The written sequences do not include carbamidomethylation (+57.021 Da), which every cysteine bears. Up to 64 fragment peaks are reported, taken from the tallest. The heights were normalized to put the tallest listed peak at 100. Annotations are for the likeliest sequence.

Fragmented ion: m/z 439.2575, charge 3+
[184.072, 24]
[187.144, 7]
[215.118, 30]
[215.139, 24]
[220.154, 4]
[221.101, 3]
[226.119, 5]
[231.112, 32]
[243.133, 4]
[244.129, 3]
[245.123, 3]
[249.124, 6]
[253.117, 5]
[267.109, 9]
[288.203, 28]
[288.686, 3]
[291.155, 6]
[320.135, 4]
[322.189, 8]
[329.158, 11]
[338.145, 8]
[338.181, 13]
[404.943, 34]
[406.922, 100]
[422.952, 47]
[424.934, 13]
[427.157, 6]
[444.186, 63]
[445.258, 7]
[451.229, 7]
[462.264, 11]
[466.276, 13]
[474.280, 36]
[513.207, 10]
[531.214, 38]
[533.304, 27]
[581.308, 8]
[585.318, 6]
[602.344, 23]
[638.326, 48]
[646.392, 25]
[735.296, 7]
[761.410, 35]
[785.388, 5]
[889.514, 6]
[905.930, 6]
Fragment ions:
462.264 y4
533.304 y5 +A
646.392 y6 +L
761.410 y7 +D
889.514 y8 +K
445.258 y8(2+)
243.133 b2 +LE
245.123 y2-17
215.139 a2
Possible sequences:
1) LEALKDLASLSR (very strong)
Precursor mass error: -0.0 ppm
Matched intensity: 17%
Bond coverage: 6 of 11
From protein: Engulfment and cell motility protein 1 (ELMO1, Q92556)
Order not shown by the fragments: L1-E2, A3-L4, S9-R12

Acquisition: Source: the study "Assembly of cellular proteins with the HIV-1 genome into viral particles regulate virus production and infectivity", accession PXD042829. Sample organism: Homo sapiens. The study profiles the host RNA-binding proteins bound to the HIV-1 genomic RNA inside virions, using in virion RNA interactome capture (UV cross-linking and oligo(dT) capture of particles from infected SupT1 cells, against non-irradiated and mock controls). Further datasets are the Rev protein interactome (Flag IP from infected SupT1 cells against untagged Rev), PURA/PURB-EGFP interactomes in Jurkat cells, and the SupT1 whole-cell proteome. Experimental condition: strain: SupT1; material: Flag immunoprecipitate from cell lysate. Digestion enzyme: trypsin. Acquired on Q Exactive. Peaks come from MaxQuant's processed lists, in which most multiply charged fragments are given as 1+.